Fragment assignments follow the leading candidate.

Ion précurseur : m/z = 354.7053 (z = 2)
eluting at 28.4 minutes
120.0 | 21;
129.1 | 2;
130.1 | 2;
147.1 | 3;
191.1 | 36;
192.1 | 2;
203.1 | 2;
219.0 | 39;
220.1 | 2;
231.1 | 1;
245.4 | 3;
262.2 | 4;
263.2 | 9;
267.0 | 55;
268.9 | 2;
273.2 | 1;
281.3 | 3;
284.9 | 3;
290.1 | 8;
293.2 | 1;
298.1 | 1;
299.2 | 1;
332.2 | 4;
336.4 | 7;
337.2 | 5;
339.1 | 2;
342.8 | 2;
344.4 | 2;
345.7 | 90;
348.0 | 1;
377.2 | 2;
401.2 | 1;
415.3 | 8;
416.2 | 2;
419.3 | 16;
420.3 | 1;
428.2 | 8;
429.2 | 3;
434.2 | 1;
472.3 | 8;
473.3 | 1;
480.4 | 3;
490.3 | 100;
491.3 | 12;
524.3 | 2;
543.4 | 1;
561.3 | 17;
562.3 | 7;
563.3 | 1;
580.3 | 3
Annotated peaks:
- 147.1: y1 +K
- 332.2: y3 +GK
- 419.3: y4 +S
- 490.3: y5 +A
- 561.3: y6 +A
- 281.3: y6 2+
- 219.0: b2 +FA
- 290.1: b3 +A
- 377.2: b4 +S
- 562.3: b6 +GK
- 472.3: y5-H2O
- 191.1: a2
- 262.2: a3
- 345.7: prec-H2O 2+
- 420.3: y4 isotope
- 491.3: y5 isotope
- 563.3: b6 isotope
Candidate sequences: {"FAASGKK": "99%"}
Chemical formula: C32H53N9O9
Calculated monoisotopic mass: 707.3966 Da
Intensity explained: 68%
Bonds covered: 5 of 6
Protein: Pyruvate:ferredoxin oxidoreductase (pfo, Q183B6)
Organism: Clostridioides difficile
Precursor neutral mass: 707.396 Da
Stretches of unproven order: G5-K6

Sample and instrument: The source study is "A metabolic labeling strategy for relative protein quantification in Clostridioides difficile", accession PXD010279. Source organism: Clostridioides difficile 630. Sample conditions: strain: 630Δerm; material: cells; extract: cytosolic protein fraction; medium: brain heart infusion (BHI) complex medium; time: late exponential phase; internal standard: 15N-labelled cells grown on 15N-CDCM. Cleavage enzyme: trypsin. Spectra were recorded on LTQ Orbitrap Velos using CID fragmentation. Fragment tolerance: 0.5 m/z.